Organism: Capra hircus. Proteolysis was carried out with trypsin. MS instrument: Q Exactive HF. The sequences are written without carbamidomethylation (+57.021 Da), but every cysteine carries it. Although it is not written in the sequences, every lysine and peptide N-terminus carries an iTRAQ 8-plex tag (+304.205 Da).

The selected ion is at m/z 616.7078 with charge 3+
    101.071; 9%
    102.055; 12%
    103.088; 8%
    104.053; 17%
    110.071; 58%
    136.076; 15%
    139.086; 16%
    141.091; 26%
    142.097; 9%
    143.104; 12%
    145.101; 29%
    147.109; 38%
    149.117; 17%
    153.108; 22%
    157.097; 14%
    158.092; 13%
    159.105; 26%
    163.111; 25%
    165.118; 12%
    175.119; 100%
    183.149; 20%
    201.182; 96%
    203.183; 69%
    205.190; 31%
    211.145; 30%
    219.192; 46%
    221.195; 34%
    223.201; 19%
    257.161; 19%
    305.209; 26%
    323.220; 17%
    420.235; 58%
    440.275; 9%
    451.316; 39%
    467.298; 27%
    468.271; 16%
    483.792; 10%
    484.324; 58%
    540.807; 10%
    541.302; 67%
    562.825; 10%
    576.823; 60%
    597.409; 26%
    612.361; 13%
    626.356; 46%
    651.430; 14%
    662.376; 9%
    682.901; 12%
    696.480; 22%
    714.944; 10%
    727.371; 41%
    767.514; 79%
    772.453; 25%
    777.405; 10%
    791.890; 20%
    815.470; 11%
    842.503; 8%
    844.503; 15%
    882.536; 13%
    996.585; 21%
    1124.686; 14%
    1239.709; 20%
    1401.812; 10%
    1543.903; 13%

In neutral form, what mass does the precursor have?
1847.102 Da, found by subtracting 1.00728 from the m/z and multiplying the difference by 3.

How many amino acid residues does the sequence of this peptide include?
A total of 11 residues.

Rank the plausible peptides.
DKNDAVLPLVR - secure

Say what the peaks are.
158.09 = y(1)-NH3, 175.12 = y(1), 257.16 = y(2)-NH3, 420.24 = b(1), 467.30 = y(4)-NH3, 483.79 = b(3)++, 484.32 = y(4), 541.30 = b(4)++, 576.82 = b(5)++, 597.41 = y(5), 626.36 = b(6)++, 662.38 = int KND, 682.90 = b(7)++, 696.48 = y(6), 714.94 = y(10)++, 767.51 = y(7), 882.54 = y(8), 996.59 = y(9)

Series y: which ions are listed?
y1, y4, y5, y6, y7, y8, y9 and y10.

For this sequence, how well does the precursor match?
Taking 616.7103 as the calculated m/z, the error equals -4.0 ppm.